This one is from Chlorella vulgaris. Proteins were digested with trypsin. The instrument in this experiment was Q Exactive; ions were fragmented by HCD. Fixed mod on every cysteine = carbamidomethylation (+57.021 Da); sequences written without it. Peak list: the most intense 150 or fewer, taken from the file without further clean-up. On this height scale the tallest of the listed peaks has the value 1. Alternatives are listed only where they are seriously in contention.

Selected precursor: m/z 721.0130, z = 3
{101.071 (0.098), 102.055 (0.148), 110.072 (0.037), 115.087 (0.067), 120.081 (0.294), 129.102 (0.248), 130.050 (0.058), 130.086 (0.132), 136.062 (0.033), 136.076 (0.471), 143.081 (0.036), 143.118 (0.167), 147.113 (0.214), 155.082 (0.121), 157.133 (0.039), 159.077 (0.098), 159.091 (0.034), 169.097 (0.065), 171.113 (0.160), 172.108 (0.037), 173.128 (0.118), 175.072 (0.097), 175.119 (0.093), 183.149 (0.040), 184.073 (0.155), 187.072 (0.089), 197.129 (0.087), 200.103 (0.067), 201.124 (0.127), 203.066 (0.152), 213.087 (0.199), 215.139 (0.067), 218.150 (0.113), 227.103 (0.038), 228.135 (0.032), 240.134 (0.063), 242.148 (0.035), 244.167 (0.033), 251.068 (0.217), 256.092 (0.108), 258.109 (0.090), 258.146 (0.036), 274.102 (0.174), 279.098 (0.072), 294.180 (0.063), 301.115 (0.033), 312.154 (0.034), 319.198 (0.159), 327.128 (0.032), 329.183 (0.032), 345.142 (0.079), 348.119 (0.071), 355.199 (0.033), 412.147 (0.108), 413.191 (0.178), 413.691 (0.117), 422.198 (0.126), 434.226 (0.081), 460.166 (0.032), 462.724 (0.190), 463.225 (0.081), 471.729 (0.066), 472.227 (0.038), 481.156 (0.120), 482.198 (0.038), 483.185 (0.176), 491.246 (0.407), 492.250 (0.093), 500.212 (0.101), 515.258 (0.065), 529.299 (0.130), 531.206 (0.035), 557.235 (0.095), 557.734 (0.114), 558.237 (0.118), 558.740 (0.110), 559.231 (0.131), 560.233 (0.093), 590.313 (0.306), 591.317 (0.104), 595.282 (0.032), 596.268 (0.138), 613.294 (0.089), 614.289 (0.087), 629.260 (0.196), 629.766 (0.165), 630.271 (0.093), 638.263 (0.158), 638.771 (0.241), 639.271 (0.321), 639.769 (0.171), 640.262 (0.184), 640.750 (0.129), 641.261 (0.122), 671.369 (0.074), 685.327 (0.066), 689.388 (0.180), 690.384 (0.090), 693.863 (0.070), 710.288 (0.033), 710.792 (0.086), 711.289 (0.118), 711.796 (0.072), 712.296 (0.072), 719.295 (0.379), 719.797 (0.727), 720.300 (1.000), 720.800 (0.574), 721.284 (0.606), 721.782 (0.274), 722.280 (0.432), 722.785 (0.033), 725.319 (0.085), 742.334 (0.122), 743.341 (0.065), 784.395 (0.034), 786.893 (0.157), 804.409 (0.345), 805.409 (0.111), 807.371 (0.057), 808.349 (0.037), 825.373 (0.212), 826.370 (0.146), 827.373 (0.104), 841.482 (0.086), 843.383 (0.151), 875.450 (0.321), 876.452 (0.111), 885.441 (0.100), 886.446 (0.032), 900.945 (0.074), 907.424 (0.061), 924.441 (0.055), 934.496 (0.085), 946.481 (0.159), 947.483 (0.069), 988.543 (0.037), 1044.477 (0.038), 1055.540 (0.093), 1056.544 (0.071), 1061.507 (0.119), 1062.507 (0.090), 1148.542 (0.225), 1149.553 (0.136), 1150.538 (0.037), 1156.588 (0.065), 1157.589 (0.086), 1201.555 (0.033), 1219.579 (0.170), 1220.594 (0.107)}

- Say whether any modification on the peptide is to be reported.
  No modification to report.

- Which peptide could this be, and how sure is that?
  QANDALETVASDAADVVGDTAK
Reliability: 0.99
Runners-up: none in contention

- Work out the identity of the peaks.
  [(101.071, "a(1)"), (102.055, "immonium E"), (129.102, "y(1)-H2O"), (130.086, "y(1)-NH3"), (147.113, "y(1)"), (172.108, "a(2)"), (200.103, "b(2)"), (201.124, "y(2)-NH3"), (218.150, "y(2)"), (240.134, "int. VAS-H2O"), (256.092, "int. ASD-H2O"), (258.109, "int. DAA"), (258.146, "int. VAS"), (274.102, "int. ASD"), (301.115, "int. AND"), (319.198, "y(3)"), (345.142, "int. ASDA"), (412.147, "b(4)-NH3"), (434.226, "y(4)"), (482.198, "b(5)-H2O"), (483.185, "b(5)-NH3"), (491.246, "y(5)"), (492.250, "y(5) isotope"), (500.212, "b(5)"), (590.313, "y(6)"), (591.317, "y(6) isotope"), (595.282, "b(6)-H2O"), (596.268, "b(6)-NH3"), (613.294, "b(6)"), (671.369, "y(7)-H2O"), (689.388, "y(7)"), (725.319, "b(7)-NH3"), (742.334, "b(7)"), (743.341, "b(7) isotope"), (804.409, "y(8)"), (805.409, "y(8) isotope"), (825.373, "b(8)-H2O"), (826.370, "b(8)-H2O isotope"), (827.373, "b(8)-H2O 2nd isotope"), (843.383, "b(8)"), (875.450, "y(9)"), (876.452, "y(9) isotope"), (924.441, "y(19)^2+"), (946.481, "y(10)"), (947.483, "y(10) isotope"), (1044.477, "y(11)-NH3"), (1061.507, "y(11)"), (1062.507, "y(11) isotope"), (1148.542, "y(12)"), (1149.553, "y(12) isotope"), (1201.555, "y(13)-H2O"), (1219.579, "y(13)")]

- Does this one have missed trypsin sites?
  Missed cleavages: none.